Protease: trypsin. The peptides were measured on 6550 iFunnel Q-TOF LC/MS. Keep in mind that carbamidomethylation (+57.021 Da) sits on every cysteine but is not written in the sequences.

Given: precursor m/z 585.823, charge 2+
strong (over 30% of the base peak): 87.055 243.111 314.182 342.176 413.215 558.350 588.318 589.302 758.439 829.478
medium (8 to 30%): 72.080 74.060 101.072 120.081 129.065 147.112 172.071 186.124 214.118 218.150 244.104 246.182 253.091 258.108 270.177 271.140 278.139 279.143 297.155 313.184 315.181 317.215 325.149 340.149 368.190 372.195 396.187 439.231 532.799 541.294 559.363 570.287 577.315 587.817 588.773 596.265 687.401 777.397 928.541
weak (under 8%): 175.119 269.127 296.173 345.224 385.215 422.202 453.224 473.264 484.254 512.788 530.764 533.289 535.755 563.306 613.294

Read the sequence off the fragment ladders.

From precursor m/z 585.823 and charge 2+, the neutral mass comes to 1169.631 Da.

y fragments, read from the C-terminus, starting with one water and one proton (19.018):
y1 147.112: +128.094 = K
y2 246.182: +99.070 = V
y3 317.215: +71.033 = A
y 558.350: +241.135 = maybe L/I + Q; order not shown
y 687.401: +129.051 = E
y 758.439: +71.038 = A
y 829.478: +71.039 = A
y 928.541: +99.063 = V
How far from the last y ion to MH+? 242.10 = maybe N + Q; order not shown

b ladder (N-terminus first), start = proton (1.007):
b 129.065: +128.058 = maybe Q, or A + G; order not shown
b 243.111: +114.046 = N
b 342.176: +99.065 = V
b 413.215: +71.039 = A
b 484.254: +71.039 = A
b 613.294: +129.040 = E

Combined: [128.058]NVAAE[241.135]AVK. These steps give only the mass of each gap.

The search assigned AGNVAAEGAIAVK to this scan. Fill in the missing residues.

128.058 = AG (calculated 128.059)
241.135 = GAI (calculated 241.143)
Its calculated mass is 1169.640 Da, and the precursor gives 1169.631.

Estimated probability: 99%
Peak assignments: 72.08 -> immonium V; 87.06 -> immonium N; 101.07 -> a2; 129.07 -> b2; 147.11 -> y1; 172.07 -> int GN; 186.12 -> int NV-CO; 214.12 -> int NV; 243.11 -> b3; 246.18 -> y2; 258.11 -> int AEG; 271.14 -> int GNV; 313.18 -> int GAIA; 314.18 -> a4; 317.22 -> y3; 325.15 -> b4-NH3; 342.18 -> b4; 385.22 -> a5; 396.19 -> b5-NH3; 413.22 -> b5; 484.25 -> b6; 512.79 -> y11-H2O++; 541.29 -> y12-H2O++; 558.35 -> y6; 577.32 -> parent-NH3++; 596.27 -> b7-NH3; 613.29 -> b7; 687.40 -> y7; 758.44 -> y8; 829.48 -> y9; 928.54 -> y10